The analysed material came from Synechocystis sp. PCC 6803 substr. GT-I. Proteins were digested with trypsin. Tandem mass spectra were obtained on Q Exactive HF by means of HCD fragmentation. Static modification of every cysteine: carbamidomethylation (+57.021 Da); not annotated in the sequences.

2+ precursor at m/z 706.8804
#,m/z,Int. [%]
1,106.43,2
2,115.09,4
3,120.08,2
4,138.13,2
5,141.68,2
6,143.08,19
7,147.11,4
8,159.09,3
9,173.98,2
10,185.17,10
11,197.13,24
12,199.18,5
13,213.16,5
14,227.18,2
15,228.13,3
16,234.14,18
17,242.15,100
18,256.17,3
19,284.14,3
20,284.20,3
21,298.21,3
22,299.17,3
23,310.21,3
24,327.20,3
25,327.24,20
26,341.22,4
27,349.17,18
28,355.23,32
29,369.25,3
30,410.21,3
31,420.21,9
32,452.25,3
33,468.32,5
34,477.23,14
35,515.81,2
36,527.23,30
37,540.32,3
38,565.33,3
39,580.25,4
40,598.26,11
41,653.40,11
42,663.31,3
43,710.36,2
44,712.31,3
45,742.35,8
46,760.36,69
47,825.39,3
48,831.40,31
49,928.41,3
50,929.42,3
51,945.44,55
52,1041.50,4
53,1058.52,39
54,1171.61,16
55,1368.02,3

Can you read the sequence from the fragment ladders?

The precursor has m/z 706.8804 and charge 2+, which gives a neutral mass of 1411.746 Da.

Take water plus a proton (19.018) as the start and read the y series from the C-terminus:
y1 147.11: +128.09 = K
y2 234.14: +87.03 = S
y3 349.17: +115.03 = possibly D
y4 420.21: +71.04 = A
y5 477.23: +57.02 = G
y6 663.31: +186.08 = W
y7 760.36: +97.05 = P
y8 831.40: +71.04 = A
y9 945.44: +114.04 = N
y10 1058.52: +113.08 = L/I
y11 1171.61: +113.09 = L/I
Last y ion to whole peptide (MH+): 241.14 = a mass that would fit L/I + Q

b ions read from the N-terminal end; the starting point is a proton (1.007):
b2 143.08: +142.07 = possibly A + A
b3 242.15: +99.07 = V
b4 355.23: +113.08 = L/I
b5 468.32: +113.09 = L/I
b7 653.40: +185.08 = a mass that would fit A + N, or G + Q

Sequence with mass gaps: {142.07}VLLNAPWGA{115.03}SK. L = Leu or Ile.

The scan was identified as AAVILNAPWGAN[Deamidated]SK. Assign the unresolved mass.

The gap of 142.07 is AA, calculated 142.074.
The gap of 115.03 is N[Deamidated], calculated 115.027.
Whole peptide: calculated 1411.746 Da, measured 1411.746.

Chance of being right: 0.99
Matched peaks:
ion	m/z
y1	147.11
y2	234.14
y3	349.17
y4	420.21
y5	477.23
y6	663.31
y7	760.36
y8	831.40
y9	945.44
y10	1058.52
y11	1171.61
b2	143.08
b3	242.15
b4	355.23
b5	468.32
b7	653.40
y7-18	742.35
y9-17	928.41
y10-17	1041.50
b6-17	565.33
a2	115.09
a4	327.24
internal-VI-28	185.17
internal-IL-28	199.18
internal-VI	213.16
internal-IL	227.18
internal-LN	228.13
internal-PW	284.14
internal-AVI	284.20
internal-LNA	299.17
internal-ILN	341.22
internal-PWGAN[Deamidated]	527.23
W immonium	159.09
y9-17 13C	929.42